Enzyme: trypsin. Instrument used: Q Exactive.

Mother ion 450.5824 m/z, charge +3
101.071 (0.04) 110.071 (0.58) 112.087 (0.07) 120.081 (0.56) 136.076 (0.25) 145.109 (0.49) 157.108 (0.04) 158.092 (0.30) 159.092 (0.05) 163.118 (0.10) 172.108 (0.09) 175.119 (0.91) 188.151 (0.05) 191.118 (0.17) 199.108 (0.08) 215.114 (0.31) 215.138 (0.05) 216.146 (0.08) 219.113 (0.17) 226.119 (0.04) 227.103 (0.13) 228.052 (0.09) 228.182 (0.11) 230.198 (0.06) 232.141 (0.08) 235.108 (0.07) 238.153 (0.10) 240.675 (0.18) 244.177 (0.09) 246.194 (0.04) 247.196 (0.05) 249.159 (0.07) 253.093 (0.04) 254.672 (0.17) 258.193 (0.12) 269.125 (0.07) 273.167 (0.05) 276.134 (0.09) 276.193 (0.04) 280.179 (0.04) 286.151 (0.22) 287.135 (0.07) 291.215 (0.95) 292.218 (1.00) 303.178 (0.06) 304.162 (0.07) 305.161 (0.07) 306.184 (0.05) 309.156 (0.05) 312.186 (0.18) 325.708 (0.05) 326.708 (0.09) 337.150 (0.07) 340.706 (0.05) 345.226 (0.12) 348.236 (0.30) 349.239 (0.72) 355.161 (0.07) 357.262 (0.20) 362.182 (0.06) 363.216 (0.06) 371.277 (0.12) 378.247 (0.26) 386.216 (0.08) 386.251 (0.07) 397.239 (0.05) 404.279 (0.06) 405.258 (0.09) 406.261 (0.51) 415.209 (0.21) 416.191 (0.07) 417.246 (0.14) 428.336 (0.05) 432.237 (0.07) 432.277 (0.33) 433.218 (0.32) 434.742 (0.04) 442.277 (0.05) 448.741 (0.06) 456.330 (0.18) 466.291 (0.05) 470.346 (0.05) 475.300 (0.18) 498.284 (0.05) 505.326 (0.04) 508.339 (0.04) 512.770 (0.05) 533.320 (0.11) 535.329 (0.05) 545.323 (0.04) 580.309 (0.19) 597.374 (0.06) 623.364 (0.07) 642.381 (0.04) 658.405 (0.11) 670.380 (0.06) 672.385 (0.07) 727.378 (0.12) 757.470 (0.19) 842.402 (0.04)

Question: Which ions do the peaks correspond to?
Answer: 175.119 y1; 304.162 y2; 417.246 y3; 580.309 y4; 727.378 y5; 842.402 y6; 258.193 b1; 371.277 b2; 508.339 b3; 254.672 b3(2+); 623.364 b4; 312.186 b4(2+); 157.108 y1-H2O; 158.092 y1-NH3; 286.151 y2-H2O; 287.135 y2-NH3; 303.178 b4-H2O(2+); 230.198 a1; 110.071 imm. H; 112.087 imm. R-NH3; 120.081 imm. F; 136.076 imm. Y; 145.109 intact tag

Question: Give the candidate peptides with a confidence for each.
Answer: (+144.10)-ILHDFYIER
Reliability: 99%

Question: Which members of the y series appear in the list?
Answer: y1, y2, y3, y4, y5 and y6.

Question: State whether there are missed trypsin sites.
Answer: No missed cleavages.

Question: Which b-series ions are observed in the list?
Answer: b1, b2, b3 and b4.

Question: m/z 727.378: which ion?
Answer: What appears at m/z 727.378 is y5, namely the last 5 residues (FYIER), charge 1+.